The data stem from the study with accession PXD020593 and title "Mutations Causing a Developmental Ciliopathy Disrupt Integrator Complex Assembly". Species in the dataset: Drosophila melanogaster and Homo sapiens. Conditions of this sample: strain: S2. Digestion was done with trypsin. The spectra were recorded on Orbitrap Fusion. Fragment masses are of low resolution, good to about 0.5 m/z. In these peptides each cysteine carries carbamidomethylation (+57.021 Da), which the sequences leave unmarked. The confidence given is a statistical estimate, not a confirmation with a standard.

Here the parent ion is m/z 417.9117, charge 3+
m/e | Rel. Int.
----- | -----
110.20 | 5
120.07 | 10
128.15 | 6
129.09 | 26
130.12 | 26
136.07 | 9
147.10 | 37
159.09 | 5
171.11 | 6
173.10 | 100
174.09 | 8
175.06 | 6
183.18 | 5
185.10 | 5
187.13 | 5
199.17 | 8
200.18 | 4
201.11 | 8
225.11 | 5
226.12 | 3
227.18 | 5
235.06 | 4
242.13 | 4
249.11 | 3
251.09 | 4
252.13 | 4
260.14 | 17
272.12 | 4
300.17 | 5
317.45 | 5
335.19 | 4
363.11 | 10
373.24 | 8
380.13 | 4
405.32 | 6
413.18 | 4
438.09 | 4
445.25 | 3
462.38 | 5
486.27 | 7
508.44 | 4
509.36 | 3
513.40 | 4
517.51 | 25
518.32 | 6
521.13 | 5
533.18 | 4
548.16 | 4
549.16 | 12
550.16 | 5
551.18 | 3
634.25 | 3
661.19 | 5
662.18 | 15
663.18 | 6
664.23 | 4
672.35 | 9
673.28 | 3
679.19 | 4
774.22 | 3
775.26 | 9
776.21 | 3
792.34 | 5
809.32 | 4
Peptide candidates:
  SLQNHWLLLK 99%
Mods: none
Monoisotopic mass: 1250.7135 Da
Share of listed intensity explained: 48%
Protein's organism: Drosophila melanogaster
Observed mass: 1250.713 Da
Order taken from the database: S1-L2
Ions assigned: 147.10 y1, 260.14 y2, 373.24 y3, 486.27 y4, 672.35 y5, 405.32 y6^2, 462.38 y7^2, 201.11 b2, 129.09 y1-H2O, 130.12 y1-NH3, 242.13 y2-H2O, 173.10 a2, 159.09 immonium W, 673.28 y5 iso1